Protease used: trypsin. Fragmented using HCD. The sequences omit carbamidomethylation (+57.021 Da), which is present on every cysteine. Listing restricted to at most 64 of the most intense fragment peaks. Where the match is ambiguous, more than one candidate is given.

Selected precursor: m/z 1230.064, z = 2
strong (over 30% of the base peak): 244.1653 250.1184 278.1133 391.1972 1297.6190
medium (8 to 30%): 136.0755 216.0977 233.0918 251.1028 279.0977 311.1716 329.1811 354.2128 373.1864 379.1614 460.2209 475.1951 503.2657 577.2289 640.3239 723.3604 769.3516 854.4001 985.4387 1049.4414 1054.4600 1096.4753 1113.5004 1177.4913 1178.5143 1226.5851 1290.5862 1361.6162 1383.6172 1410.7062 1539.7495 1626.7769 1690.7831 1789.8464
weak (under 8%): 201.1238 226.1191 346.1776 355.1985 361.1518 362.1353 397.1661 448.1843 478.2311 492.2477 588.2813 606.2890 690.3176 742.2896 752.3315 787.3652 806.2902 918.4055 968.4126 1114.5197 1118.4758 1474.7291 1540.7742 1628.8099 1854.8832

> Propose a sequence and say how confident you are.
* NYISQYSEIAIQMMM[Oxidation]HMQPK (90%)
* NYISQYSEIAIQMM[Oxidation]MHMQPK (5%)

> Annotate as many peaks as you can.
imm(Y) 136.0755, internal-IS 201.1238, internal-SQ 216.0977, internal-QP 226.1191, internal-YS-H2O 233.0918, y2+ 244.1653, a2+ 250.1184, internal-YS 251.1028, b2+ 278.1133, internal-ISQ-H2O 311.1716, internal-ISQ 329.1811, y3-H2O+ 354.2128, y3-NH3+ 355.1985, internal-SQY-H2O 361.1518, b3-H2O+ 373.1864, internal-SQY 379.1614, b3+ 391.1972, internal-HMQ 397.1661, b4-H2O+ 460.2209, b4+ 478.2311, internal-YISQ 492.2477, y4+ 503.2657, b5-H2O+ 588.2813, b5+ 606.2890, y5+ 640.3239, y6-CH4SO+ 723.3604, b6-NH3+ 752.3315, b6+ 769.3516, y6+ 787.3652, y7-CH4SO+ 854.4001, y7+ 918.4055, b8-NH3+ 968.4126, b8+ 985.4387, y8+ 1049.4414, y9-CH4SO+ 1113.5004, y9+ 1177.4913, y10-CH4SO+ 1226.5851, y10+ 1290.5862, y11-CH4SO+ 1297.6190, y11+ 1361.6162, b12+ 1410.7062, y12+ 1474.7291, y13-CH4SO+ 1539.7495, y14-CH4SO+ 1626.7769, y14+ 1690.7831, y15-CH4SO+ 1789.8464

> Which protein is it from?
Prosaposin (PSAP, P07602), residues 243 to 262.